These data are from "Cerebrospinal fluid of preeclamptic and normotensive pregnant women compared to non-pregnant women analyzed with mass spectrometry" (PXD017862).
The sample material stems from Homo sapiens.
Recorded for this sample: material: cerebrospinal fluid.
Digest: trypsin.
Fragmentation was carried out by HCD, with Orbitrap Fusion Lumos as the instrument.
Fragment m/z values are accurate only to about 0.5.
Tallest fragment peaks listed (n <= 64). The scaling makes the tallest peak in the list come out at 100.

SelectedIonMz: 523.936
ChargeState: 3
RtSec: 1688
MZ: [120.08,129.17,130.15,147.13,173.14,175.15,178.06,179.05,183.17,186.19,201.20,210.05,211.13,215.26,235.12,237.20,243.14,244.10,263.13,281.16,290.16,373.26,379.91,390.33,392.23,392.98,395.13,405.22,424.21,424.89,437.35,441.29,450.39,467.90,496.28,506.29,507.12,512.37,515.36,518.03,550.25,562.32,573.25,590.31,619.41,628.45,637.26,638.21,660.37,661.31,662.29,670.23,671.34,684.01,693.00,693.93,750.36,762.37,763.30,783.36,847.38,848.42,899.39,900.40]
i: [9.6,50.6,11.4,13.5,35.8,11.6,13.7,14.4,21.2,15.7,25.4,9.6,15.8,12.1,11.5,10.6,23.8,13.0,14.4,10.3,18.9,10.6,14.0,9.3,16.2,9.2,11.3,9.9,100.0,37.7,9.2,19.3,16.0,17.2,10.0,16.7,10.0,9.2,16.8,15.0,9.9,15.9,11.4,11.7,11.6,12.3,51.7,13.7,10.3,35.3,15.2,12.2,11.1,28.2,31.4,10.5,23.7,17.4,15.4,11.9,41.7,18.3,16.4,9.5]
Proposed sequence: GKEGWIHTVCINGR
How sure: very high, 99%
Mods: none
Formula: C68H108N22O19S
Calculated mass: 1568.7882 Da
Matched intensity: 18%
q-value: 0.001
Protein: Complement factor H (CFH, P08603)
Protein's organism: Homo sapiens
What each peak is:
  175.15 y1
  562.32 y5
  661.31 y6
  762.37 y7
  899.39 y8
  450.39 y8++
  628.45 y11++
  693.00 y12++
  186.19 b2
  518.03 precursor-H2O+++
  662.29 y6 isotope
  900.40 y8 isotope